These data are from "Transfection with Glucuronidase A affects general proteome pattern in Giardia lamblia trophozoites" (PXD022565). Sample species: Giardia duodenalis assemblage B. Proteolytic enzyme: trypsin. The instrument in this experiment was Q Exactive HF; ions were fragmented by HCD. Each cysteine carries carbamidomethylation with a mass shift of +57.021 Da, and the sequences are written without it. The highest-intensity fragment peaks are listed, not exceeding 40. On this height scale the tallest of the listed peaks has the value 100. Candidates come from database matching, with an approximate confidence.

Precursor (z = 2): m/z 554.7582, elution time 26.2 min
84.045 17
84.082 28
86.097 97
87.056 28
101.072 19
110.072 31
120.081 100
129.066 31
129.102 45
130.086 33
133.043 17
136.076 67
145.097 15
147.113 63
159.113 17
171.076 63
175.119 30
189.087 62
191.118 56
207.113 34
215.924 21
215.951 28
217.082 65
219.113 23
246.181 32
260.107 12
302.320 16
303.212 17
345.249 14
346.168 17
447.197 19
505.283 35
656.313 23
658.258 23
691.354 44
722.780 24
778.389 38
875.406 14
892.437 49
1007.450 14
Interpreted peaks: y1 +K at 147.113; y2 +V at 246.181; y3 +V at 345.249; y4 +C at 505.283; y5 +W at 691.354; y6 +S at 778.389; y7 +N at 892.437; y8 +D at 1007.450; b2 +TD at 217.082; y1-18 at 129.102; y1-17 at 130.086; y7-17 at 875.406; a2 at 189.087; imm. K-17 at 84.082; imm. N at 87.056; imm. C(cam) at 133.043
Best hit: TDNSWCVVK
Certainty: confident
Mods: only the fixed ones; Molecular formula: C47H73N13O16S; Monoisotopic mass: 1107.5019 Da; Mass error: -0.0 ppm; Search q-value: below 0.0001; Order not shown by the fragments: none